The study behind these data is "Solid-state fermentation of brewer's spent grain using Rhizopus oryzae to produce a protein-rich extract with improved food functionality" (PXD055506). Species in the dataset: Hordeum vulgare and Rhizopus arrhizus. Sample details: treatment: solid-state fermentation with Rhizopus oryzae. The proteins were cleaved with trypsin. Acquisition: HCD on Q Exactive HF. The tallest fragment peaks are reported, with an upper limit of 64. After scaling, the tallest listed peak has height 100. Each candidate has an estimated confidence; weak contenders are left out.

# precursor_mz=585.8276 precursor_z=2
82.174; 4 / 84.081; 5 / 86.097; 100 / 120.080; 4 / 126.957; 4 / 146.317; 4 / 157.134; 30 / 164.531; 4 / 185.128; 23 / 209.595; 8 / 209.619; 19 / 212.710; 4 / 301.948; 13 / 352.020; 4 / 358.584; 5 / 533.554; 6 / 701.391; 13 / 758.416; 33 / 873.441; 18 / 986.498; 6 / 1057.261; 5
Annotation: 701.391 y7, 758.416 y8, 873.441 y9, 185.128 b2, 157.134 a2, 86.097 L/I immonium
Putative peptide: ALIDGPTTGVAR (0.90)
Molecular formula: C50H87N15O17 | Precursor mass error: +0.2 ppm | Cleavages seen: 4 of 11 | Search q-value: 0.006 | Precursor neutral mass: 1169.641 Da | Residues the ladder does not order: A1-L2, P6-R12